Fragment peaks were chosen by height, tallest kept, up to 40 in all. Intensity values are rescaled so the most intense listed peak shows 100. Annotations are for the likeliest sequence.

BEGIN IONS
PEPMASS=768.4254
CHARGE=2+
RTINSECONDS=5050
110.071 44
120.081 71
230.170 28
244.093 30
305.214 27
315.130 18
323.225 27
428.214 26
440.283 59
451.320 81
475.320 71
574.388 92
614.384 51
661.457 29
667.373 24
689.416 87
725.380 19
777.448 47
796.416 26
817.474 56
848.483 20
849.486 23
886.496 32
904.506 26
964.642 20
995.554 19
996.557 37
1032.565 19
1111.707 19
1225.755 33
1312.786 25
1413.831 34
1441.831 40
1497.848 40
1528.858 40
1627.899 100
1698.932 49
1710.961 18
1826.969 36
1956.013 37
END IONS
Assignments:
451.320 y1+
614.384 y2+
777.448 y3+
848.483 y4+
995.554 y5+
428.214 b4+
120.081 immonium F
305.214 tag ion
Best candidate: LADQIFAYYK(tmtpro)
Chance of being right: 99%
Other possibilities: n/a
Mods: a TMTpro tag on K10 | Backbone bonds with an ion: 6 of 9 | Neutral mass: 1534.836 Da

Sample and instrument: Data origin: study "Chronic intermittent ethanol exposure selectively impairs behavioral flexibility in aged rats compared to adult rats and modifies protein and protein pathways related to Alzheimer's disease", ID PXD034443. The analysed material came from Rattus norvegicus. Experimental condition: material: hippocampus; time: young adult (8 weeks old at start); tmt mix: ethanol gavage and water gavage rats; fraction: 7. Protease: trypsin. Acquisition instrument: Q Exactive HF.